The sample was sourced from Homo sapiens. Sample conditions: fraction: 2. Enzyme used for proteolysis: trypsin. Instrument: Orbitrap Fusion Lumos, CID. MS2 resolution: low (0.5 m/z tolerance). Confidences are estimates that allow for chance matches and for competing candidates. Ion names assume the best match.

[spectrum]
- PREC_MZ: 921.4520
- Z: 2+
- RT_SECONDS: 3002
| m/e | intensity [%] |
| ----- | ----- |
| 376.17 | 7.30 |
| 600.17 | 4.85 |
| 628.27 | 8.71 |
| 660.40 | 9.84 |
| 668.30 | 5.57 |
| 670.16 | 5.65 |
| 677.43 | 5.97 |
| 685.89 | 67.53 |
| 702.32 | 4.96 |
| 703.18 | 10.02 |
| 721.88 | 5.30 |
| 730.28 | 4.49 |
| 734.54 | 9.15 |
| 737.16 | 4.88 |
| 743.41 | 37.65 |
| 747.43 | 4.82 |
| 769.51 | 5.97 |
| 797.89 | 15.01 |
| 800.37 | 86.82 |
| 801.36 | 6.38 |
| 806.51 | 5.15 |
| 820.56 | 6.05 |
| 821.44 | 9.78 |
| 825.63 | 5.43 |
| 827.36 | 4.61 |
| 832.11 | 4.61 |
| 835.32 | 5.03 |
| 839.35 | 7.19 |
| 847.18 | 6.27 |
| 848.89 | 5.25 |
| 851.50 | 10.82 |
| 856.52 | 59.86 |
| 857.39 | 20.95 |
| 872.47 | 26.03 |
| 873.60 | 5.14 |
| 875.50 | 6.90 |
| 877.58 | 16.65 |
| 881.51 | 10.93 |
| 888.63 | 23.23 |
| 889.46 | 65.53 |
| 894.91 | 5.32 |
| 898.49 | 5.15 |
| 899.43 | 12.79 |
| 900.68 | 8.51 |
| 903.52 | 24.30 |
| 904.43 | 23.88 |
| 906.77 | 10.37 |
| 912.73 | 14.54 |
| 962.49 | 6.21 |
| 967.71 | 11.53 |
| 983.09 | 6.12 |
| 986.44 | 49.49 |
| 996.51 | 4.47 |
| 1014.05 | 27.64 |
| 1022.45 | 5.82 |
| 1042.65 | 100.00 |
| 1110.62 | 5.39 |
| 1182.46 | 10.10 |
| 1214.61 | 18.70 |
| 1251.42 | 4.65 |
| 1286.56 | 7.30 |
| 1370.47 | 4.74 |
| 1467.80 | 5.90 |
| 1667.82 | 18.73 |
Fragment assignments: 660.40: y6 | 856.52: y8 | 1042.65: y10 | 1214.61: y12 | 685.89: y13++ | 743.41: y14++ | 628.27: b6 | 800.37: b8 | 857.39: b9 | 986.44: b10 | 1182.46: b12 | 1667.82: b17 | 668.30: b7-NH3 | 839.35: b9-H2O | 1251.42: b13-H2O | 734.54: b15++ or y14-H2O++ | 912.73: precursor-H2O++ | 801.36: b8 iso1
First choice: (ac)-AGGEDRGDGEPVSVVTVR (99%)
Calculated monoisotopic mass: 1840.8915 Da | Precursor mass error: -1.1 ppm | Cleavages seen: 8 of 17 | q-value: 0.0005 | Species: Homo sapiens | Observed mass: 1840.889 Da | Order taken from the database: A1-E4, G7-D8, P11-V12, S13-V17